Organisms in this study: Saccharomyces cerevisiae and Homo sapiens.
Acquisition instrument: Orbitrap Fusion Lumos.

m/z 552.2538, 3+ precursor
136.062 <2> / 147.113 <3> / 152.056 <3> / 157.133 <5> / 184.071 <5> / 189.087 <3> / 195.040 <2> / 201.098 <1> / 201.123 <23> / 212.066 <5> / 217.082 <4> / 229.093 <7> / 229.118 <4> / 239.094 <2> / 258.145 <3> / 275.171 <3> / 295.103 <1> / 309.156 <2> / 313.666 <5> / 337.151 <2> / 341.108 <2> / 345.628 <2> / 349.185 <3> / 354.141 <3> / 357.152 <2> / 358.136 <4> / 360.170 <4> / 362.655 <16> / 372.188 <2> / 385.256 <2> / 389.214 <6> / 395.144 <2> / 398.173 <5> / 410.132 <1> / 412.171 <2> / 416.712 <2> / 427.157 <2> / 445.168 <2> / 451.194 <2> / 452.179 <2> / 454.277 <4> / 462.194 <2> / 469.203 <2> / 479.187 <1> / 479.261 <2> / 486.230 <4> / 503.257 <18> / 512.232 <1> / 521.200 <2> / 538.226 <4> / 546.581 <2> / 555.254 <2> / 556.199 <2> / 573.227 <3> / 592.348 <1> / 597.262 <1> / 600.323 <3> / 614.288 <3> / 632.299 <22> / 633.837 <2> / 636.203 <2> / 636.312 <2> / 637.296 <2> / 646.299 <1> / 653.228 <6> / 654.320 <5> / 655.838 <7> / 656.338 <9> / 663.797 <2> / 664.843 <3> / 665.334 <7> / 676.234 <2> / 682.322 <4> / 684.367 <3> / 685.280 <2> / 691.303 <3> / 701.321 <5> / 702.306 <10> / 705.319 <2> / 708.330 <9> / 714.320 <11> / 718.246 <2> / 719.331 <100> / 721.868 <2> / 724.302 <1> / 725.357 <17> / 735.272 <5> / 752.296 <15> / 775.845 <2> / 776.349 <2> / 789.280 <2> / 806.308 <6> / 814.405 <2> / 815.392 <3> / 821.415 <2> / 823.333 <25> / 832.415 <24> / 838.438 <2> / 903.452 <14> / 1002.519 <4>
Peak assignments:
147.11: y1
189.09: internal SE-28
201.10: a2
201.12: internal IS
212.07: b2-17
217.08: internal SE
229.09: b2
258.15: y2-17
275.17: y2
341.11: b3-17
357.15: internal NNQ
358.14: b3
360.17: y6^2
372.19: y3-17
389.21: y3
412.17: b7^2
416.71: y7^2
427.16: b4-98
445.17: internal SENN
486.23: y4-17
503.26: y4
512.23: b9^2
546.58: precursor-17^3
555.25: b5-98
600.32: y11-98^2
614.29: y5-18
632.30: y5
636.20: b5-17
653.23: b5
654.32: b6-98
664.84: y12-98^2
701.32: y6-18
702.31: y6-17
705.32: y12-17^2
719.33: y6
721.87: y13-98^2
724.30: a6
725.36: b7-98
735.27: b6-17
752.30: b6
806.31: b7-17
814.41: y7-18
815.39: y7-17
823.33: b7
832.42: y7
838.44: b8-98
903.45: y8
1002.52: y9
Candidate peptides:
* NNES(+79.97)KVAISENNQK - almost certain
Modifications: phosphorylation on S4; Molecular formula: C63H108N21O29P; Matched intensity: 70%; Observed mass: 1653.740 Da; Residues whose order the peaks leave open: S4-K5